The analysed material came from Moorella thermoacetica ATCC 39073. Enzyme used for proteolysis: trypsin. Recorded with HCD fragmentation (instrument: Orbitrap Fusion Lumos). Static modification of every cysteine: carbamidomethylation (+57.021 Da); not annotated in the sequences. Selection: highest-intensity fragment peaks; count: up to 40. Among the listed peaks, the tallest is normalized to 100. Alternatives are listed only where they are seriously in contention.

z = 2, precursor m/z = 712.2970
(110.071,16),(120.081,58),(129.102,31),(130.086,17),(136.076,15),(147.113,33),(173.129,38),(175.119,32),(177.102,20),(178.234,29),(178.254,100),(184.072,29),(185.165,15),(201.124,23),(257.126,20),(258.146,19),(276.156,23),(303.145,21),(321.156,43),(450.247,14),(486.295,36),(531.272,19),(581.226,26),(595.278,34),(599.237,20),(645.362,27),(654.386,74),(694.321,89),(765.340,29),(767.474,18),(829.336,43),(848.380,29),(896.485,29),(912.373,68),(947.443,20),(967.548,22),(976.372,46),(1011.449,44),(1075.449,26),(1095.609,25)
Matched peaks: 120.081 imm. F; 129.102 y1-H2O; 130.086 y1-NH3; 147.113 y1; 184.072 b3-H2O; 258.146 y2-H2O; 276.156 y2; 595.278 y5; 765.340 y7-CH4SO; 829.336 b8; 912.373 y8-CH4SO; 976.372 y8; 1011.449 y9-CH4SO; 1075.449 y9
Interpretation: GSGFVM(+15.99)SM(+15.99)GFDEK 90%
Elemental formula: C60H90N14O22S2
Precursor mass error: -0.1 ppm
Cleavages seen: 5 of 12
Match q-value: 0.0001
Order taken from the database: G1-F4, M6-M8, G9-D11
Probable co-eluting peptide: GSGQGAAEIPAPEIK (2+, m/z 712.87): 486.295 y4; 654.386 y6; 767.474 y7; 967.548 y9; 1095.609 y11